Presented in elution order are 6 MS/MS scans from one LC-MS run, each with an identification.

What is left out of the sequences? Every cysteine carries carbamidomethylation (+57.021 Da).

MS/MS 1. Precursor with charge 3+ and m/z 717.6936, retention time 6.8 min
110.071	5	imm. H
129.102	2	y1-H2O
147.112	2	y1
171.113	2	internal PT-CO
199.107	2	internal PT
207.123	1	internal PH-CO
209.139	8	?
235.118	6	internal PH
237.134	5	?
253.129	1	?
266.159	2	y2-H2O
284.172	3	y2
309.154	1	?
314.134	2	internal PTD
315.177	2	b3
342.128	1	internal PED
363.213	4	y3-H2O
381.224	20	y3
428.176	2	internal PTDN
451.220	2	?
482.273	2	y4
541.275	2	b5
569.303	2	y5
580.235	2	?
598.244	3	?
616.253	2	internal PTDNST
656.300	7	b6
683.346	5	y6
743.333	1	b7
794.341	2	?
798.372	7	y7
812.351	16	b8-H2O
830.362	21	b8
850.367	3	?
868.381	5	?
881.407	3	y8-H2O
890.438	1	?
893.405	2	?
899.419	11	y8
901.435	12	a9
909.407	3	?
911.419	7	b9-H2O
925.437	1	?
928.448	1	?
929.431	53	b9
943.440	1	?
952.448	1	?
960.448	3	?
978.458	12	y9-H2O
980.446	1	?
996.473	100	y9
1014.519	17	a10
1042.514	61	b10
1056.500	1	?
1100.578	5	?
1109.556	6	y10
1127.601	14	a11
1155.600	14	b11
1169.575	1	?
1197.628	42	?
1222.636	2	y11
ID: GTRPEDSSVLIPTDNSTPHK - 99%
Modified residues: none | Error: -0.7 ppm | Share of listed intensity explained: 82% | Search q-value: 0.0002 | Observed mass: 2150.059 Da

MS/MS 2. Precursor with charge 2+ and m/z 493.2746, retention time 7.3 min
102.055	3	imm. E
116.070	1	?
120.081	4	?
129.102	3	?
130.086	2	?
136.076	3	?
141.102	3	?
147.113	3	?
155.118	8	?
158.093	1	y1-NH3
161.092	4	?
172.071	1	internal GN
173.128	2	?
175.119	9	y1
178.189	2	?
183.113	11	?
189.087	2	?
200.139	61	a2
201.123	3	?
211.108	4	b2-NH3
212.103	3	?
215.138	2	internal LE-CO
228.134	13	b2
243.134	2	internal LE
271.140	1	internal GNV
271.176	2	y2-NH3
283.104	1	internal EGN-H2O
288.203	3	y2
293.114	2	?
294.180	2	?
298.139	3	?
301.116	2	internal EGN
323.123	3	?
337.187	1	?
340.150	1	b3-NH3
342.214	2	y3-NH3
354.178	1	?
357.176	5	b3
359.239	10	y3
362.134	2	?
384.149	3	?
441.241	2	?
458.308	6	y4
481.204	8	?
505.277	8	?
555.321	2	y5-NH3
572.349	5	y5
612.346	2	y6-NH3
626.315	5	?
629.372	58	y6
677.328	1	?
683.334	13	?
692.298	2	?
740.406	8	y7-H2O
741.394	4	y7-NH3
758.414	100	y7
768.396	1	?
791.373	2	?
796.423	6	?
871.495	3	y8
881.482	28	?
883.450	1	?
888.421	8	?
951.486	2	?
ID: NLEGNVALR - 99%
Modified residues: none | Error: -0.6 ppm | Share of listed intensity explained: 66% | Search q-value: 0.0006 | Observed mass: 984.535 Da

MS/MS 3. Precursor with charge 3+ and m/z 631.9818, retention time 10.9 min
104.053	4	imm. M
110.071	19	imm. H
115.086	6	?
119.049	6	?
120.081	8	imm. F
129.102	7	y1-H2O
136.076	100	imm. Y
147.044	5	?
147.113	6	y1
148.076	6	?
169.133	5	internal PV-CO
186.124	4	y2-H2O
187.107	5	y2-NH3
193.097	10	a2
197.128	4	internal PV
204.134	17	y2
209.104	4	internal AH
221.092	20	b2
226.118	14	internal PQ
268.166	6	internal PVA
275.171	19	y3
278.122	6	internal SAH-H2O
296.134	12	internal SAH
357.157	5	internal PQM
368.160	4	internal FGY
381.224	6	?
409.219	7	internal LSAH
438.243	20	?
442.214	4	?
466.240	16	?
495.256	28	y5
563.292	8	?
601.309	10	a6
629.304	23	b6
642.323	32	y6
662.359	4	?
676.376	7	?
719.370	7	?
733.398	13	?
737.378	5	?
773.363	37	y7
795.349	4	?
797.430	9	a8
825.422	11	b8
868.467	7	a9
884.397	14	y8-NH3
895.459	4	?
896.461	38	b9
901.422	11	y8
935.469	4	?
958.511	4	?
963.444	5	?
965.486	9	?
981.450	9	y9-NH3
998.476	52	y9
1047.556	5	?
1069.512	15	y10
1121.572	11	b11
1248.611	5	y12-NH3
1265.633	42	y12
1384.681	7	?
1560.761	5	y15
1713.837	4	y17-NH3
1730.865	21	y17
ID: YGLSAHPVAPQMFGYAGK - 99%
Modified residues: none | Error: -0.4 ppm | Share of listed intensity explained: 81% | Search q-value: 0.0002 | Observed mass: 1892.924 Da

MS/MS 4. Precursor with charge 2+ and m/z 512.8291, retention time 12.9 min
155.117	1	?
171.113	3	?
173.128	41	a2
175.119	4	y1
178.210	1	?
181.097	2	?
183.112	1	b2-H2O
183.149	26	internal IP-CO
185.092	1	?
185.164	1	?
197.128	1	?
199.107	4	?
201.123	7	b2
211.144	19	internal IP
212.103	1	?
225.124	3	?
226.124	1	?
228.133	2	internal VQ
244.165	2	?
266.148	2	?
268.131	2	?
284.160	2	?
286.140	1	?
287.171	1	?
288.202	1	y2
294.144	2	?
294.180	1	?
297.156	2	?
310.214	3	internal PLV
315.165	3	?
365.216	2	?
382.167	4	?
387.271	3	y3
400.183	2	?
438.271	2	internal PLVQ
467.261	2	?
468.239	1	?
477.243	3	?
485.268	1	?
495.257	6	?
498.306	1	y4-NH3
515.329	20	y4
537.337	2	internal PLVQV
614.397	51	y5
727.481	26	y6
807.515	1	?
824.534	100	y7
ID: SIPLVQVLR - 99%
Modified residues: none | Error: -0.4 ppm | Share of listed intensity explained: 83% | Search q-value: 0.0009 | Observed mass: 1023.644 Da

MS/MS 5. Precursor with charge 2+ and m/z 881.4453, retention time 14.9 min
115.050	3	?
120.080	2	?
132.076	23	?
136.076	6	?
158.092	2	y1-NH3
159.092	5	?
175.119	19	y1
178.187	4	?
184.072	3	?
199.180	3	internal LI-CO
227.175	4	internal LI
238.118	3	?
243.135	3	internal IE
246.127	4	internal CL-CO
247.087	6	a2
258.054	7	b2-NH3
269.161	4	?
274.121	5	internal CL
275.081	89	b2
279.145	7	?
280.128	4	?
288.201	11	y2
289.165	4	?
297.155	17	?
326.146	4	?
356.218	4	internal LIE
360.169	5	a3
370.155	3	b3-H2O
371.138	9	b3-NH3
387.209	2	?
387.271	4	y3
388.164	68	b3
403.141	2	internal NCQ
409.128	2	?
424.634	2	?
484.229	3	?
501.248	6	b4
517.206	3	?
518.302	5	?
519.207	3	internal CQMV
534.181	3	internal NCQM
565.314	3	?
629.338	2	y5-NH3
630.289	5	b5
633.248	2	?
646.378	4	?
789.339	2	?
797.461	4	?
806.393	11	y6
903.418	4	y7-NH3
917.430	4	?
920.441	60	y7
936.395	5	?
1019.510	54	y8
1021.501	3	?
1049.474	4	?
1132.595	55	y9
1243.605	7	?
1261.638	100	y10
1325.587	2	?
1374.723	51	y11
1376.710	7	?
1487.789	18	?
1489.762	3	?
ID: NCLIELVNCQMVLR - 99%
Modified residues: only the fixed ones | Error: +1.4 ppm | Share of listed intensity explained: 78% | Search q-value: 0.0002 | Observed mass: 1760.876 Da

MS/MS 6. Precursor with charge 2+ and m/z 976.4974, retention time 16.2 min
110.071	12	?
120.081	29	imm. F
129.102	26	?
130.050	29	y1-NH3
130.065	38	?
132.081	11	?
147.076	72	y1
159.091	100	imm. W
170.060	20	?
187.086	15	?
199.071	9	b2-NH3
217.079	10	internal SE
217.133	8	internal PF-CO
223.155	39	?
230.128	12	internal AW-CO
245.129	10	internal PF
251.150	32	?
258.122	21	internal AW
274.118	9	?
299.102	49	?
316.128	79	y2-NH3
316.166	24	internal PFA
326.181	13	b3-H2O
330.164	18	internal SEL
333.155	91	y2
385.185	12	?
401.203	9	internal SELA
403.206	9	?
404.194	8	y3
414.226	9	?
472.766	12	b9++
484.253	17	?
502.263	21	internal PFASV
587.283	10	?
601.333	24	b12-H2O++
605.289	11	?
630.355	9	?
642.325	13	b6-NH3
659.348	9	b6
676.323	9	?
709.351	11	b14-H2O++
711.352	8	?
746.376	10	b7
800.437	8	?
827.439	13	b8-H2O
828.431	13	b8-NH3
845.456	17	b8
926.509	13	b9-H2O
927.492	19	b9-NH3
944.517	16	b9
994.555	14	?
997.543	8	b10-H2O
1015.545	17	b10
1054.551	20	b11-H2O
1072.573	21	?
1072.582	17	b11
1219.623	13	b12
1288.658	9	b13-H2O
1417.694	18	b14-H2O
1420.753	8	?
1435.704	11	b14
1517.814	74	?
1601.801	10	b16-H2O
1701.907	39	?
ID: QSKPFASVVAGFSELAWQ - 99%
Modified residues: none | Error: -1.9 ppm | Share of listed intensity explained: 63% | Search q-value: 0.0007 | Observed mass: 1950.980 Da

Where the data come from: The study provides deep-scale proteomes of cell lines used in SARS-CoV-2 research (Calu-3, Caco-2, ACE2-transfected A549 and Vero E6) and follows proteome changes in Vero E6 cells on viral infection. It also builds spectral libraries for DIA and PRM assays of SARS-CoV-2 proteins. Proteolytic enzyme: trypsin. Acquired on Orbitrap Fusion Lumos.